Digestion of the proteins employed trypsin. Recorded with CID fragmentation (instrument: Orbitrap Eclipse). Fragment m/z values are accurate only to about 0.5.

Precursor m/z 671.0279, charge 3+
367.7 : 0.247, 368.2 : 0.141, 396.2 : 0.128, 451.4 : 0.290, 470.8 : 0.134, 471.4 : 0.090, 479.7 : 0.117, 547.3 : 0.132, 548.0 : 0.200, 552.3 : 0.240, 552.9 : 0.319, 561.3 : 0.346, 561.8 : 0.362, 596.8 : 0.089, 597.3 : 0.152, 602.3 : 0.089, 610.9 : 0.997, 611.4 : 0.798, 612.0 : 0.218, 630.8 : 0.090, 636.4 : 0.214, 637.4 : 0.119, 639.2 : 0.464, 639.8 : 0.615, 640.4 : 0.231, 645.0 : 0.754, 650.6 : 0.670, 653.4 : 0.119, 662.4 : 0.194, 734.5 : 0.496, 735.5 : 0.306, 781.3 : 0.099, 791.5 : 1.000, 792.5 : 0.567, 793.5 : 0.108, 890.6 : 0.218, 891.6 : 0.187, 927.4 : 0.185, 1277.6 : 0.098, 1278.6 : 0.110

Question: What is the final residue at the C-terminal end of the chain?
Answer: Lysine (K)

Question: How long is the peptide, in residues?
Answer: Number of residues: 11.

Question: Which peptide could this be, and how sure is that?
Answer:
  [+304.2071]-WHDNTYVGPWK[+304.2071], 99%

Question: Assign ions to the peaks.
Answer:
  367.7 y3^2
  396.2 y4^2
  451.4 y1
  470.8 b5-H2O^2
  479.7 b5^2
  552.3 b6-H2O^2
  561.3 b6^2
  610.9 b7^2
  639.8 b8^2
  734.5 y3
  735.5 y3 isotope
  781.3 b10^2
  791.5 y4
  792.5 y4 isotope
  890.6 y5
  1277.6 b8